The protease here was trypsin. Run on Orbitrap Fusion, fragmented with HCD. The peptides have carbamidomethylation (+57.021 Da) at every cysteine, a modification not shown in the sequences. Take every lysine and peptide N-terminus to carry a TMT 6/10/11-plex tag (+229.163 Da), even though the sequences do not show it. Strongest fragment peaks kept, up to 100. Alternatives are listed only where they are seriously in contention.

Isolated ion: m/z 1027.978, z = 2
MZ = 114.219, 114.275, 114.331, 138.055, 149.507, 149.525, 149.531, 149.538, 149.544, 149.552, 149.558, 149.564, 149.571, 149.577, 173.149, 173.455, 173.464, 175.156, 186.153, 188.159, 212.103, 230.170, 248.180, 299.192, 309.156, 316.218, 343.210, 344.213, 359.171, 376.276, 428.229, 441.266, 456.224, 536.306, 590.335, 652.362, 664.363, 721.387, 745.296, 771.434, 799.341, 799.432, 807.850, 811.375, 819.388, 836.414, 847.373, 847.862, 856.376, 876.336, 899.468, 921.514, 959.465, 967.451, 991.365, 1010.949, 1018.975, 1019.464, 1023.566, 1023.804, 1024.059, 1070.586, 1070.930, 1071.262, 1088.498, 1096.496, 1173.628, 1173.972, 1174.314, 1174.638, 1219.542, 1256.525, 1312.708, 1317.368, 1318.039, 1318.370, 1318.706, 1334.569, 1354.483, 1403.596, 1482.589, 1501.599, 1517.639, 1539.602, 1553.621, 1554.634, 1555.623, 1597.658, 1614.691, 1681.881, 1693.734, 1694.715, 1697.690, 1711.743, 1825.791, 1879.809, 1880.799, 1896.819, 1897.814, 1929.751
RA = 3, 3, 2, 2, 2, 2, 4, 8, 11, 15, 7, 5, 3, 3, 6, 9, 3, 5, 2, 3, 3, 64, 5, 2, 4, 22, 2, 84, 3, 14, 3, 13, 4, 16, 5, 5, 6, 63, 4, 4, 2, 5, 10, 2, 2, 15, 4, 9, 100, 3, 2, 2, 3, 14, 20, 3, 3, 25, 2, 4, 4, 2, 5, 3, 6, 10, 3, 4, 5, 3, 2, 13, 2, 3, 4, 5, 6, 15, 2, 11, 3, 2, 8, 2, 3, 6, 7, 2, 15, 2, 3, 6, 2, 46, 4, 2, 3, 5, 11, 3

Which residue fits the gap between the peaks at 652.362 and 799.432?
Observed difference: 147.070. Matching residue: phenylalanine (F). Residue mass: 147.068.

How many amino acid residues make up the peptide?
A total of 13 residues.

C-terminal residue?
Residue: lysine (K).

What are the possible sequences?
NPPNFCEMDGQCK, almost certain, 99%

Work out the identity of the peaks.
376.276 is y1, 536.306 is y2, 664.363 is y3, 721.387 is y4, 836.414 is y5, 967.451 is y6, 1096.496 is y7, 1256.525 is y8, 1403.596 is y9, 1517.639 is y10, 1614.691 is y11, 807.850 is y11^2+, 1711.743 is y12, 856.376 is y12^2+, 344.213 is b1, 441.266 is b2, 652.362 is b4, 799.432 is b5, 959.465 is b6, 1088.498 is b7, 1219.542 is b8, 1334.569 is b9, 819.388 is y5-17, 1597.658 is y11-17, 799.341 is y11-17^2+, 1693.734 is y12-18, 1694.715 is y12-17, 847.373 is y12-18^2+, 847.862 is y12-17^2+, 316.218 is a1, 771.434 is a5, 1018.975 is p-18^2+, 1019.464 is p-17^2+, 212.103 is PN internal, 309.156 is PPN internal, 359.171 is PNF internal, 456.224 is PPNF internal, 745.296 is PPNFCE internal, 230.170 is tag ion

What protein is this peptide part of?
Antileukoproteinase (SLPI, P03973), residues 100 to 112.